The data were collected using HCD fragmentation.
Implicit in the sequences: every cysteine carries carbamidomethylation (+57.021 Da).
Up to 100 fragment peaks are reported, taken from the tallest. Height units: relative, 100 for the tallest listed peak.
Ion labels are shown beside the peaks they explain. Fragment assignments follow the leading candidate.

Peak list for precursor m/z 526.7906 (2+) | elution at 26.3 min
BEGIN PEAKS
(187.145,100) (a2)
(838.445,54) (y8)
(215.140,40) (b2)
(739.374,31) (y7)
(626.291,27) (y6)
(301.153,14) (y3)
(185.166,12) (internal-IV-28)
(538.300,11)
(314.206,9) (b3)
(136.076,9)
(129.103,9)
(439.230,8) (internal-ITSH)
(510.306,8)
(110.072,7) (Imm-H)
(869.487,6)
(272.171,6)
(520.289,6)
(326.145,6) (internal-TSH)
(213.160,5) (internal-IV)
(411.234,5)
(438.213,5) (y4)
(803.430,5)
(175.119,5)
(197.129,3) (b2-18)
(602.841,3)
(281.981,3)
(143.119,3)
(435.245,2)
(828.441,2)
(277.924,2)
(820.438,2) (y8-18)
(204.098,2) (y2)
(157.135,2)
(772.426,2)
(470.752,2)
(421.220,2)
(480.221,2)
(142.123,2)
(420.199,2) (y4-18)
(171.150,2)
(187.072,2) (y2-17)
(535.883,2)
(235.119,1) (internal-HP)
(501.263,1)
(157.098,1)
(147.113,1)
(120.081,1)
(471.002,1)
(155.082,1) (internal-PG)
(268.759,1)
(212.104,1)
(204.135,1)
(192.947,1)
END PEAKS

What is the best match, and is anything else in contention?
TIVITSHPGQ
Estimated confidence: 0.99

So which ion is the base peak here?
The ion observed at m/z 187.145 is a2. It represents the first 2 residues (TI), charge 1+, minus CO.